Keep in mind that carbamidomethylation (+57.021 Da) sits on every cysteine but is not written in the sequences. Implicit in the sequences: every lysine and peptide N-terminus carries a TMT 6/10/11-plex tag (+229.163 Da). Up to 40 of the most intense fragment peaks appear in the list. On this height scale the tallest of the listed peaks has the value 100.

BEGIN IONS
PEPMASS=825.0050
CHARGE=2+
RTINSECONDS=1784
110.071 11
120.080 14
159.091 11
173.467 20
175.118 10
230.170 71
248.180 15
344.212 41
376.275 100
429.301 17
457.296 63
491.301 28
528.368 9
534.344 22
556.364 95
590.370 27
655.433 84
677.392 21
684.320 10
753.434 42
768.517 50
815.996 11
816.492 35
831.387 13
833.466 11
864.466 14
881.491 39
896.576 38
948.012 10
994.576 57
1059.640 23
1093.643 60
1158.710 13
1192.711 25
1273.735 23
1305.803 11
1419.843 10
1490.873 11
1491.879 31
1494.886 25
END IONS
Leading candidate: NLVVLQYVDK (very high)
Modifications: only the fixed ones
Error: -0.7 ppm
Intensity explained: 80%
Bonds covered: 9 of 9
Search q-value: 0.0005
Protein match: DNA-directed RNA polymerase-like protein (CTHT_0037150, G0S7V7)
Position in protein: 37-46
Taxon: Chaetomium thermophilum
Measured neutral mass: 1647.995 Da
Residues the ladder does not order: none
Peaks accounted for: y1 = 376.275; y2 = 491.301; y3 = 590.370; y4 = 753.434; y5 = 881.491; y6 = 994.576; y7 = 1093.643; y8 = 1192.711; y9 = 1305.803; b1 = 344.212; b2 = 457.296; b3 = 556.364; b4 = 655.433; b5 = 768.517; b6 = 896.576; b7 = 1059.640; b8 = 1158.710; b9 = 1273.735; y5-NH3 = 864.466; a2 = 429.301; a3 = 528.368; precursor-H2O++ = 815.996; precursor-NH3++ = 816.492; whole tag = 230.170

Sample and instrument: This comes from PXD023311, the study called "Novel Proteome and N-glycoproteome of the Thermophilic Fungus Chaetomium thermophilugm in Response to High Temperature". Sample species: Thermochaetoides thermophila. Experimental condition: strain: CGMCC 3.17990; material: mycelium; medium: CCM medium; time: 3 days growth; temperature: 30, 50 and 55 °C mixed in one TMT set; fraction: 16. Protease: trypsin. Spectra were recorded on Q Exactive Plus using HCD fragmentation.